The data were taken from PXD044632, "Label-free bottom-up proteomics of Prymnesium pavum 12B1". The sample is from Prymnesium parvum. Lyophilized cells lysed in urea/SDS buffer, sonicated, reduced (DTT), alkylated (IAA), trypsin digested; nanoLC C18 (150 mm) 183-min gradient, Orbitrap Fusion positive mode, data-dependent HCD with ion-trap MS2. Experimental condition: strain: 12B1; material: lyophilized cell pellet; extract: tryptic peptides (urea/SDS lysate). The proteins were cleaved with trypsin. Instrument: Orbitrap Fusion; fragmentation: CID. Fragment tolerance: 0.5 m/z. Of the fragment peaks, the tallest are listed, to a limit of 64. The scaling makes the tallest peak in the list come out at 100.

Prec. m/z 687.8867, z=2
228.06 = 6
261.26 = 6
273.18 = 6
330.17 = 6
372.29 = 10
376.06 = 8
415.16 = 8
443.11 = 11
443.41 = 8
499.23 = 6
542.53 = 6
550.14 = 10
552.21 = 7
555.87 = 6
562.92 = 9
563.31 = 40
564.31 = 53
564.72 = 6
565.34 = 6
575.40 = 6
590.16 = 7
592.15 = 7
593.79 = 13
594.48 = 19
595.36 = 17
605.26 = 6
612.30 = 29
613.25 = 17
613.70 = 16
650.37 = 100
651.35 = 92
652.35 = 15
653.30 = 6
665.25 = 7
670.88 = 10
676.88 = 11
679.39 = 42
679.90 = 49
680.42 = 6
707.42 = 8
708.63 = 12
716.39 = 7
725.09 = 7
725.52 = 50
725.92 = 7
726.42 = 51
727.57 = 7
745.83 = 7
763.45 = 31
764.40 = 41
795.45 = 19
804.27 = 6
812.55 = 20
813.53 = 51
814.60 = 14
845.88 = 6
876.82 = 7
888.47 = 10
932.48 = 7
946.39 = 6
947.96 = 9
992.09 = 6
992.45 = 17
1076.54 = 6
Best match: GAVVATLLSPQYR
Probability correct: 0.90
Mods: none
Molecular formula: C62H103N17O18
Error: -5.7 ppm
Bond coverage: 5 of 12
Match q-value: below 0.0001
Protein match: GTP cyclohydrolase II (AB1Y20_001569, A0AB34K846)
Position in protein: 447-459
Protein's organism: Prymnesium parvum
Order taken from the database: G1-V3, V4-T6, P10-R13
What each peak is: 228.06 b3+ | 499.23 b6+ | 563.31 y4+ | 594.48 b7-H2O+ | 612.30 b7+ | 650.37 y5+ | 679.39 parent-H2O++ | 707.42 b8-H2O+ | 725.52 b8+ | 763.45 y6+ | 812.55 b9+